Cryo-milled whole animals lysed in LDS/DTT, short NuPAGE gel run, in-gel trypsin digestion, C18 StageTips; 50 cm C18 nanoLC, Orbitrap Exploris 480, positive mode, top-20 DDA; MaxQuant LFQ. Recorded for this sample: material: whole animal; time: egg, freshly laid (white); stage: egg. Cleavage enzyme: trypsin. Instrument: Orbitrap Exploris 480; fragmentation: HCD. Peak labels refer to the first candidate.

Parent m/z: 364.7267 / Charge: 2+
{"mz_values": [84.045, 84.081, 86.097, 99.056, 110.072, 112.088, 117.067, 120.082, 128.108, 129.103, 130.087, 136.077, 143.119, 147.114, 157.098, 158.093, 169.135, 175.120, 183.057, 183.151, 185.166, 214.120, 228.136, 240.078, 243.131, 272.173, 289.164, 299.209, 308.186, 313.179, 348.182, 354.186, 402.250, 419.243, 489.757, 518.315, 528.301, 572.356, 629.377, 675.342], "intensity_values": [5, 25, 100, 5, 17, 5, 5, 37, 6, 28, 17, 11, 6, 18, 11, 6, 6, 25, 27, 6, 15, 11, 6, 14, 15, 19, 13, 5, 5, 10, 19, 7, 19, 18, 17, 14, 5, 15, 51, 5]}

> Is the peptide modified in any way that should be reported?
No, none to report.

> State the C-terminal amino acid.
Arginine, i.e. R.

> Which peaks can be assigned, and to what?
mz,ion
175.120,y_1 +R
289.164,y_3 +GG
402.250,y_4 +L
572.356,y_6 +GL
629.377,y_7 +G
157.098,b_2 +VG
214.120,b_3 +G
158.093,y_1-NH3
129.103,a_2
228.136,internal GGL
86.097,Imm-L/I
112.088,Imm-R-NH3

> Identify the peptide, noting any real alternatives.
1) VGGLLGGR (0.99)

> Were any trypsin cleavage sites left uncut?
It has none.

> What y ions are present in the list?
y1, y3, y4, y6 and y7.

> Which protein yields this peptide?
long-chain-fatty-acid--CoA ligase (A0A8R2DK44), residues 448 to 455; it is shared, with other genes numbering 3.

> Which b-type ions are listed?
b2 and b3.